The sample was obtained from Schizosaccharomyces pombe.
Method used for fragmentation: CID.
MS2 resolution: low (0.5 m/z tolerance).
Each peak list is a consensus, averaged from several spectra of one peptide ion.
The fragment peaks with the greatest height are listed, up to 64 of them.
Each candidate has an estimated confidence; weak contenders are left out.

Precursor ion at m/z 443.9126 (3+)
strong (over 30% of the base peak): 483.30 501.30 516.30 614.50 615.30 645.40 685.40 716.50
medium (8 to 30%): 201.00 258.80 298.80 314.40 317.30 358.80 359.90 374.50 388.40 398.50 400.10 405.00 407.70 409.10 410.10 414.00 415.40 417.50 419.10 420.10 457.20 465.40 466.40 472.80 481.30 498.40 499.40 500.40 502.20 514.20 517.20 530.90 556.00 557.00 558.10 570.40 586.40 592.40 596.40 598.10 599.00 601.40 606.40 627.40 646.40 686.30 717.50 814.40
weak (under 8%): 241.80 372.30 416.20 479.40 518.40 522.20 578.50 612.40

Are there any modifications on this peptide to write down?
Nope.

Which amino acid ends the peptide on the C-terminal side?
Lysine, written K.

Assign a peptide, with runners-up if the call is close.
RNETIAEAARAK (near certain, 99%)

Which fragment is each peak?
358.80 is y7(2+), 372.30 is a3, 400.10 is b3, 407.70 is b7(2+), 415.40 is y8(2+), 483.30 is b4-H2O, 501.30 is b4, 502.20 is b4+i, 516.30 is y5, 517.20 is y5+i, 557.00 is b10(2+), 578.50 is y11-H2O(2+), 592.40 is b11(2+), 614.50 is b5, 645.40 is y6, 646.40 is y6+i, 685.40 is b6, 686.30 is b6+i, 716.50 is y7, 717.50 is y7+i, 814.40 is b7

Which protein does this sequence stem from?
Protein lsd90 (lsd90, A9ZLL8), residues 502 to 513.

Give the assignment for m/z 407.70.
m/z 407.70 corresponds to b7(2+), i.e. the first 7 residues (RNETIAE), charge 2+.

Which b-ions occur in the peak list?
b3, b4, b5, b6, b7, b10 and b11.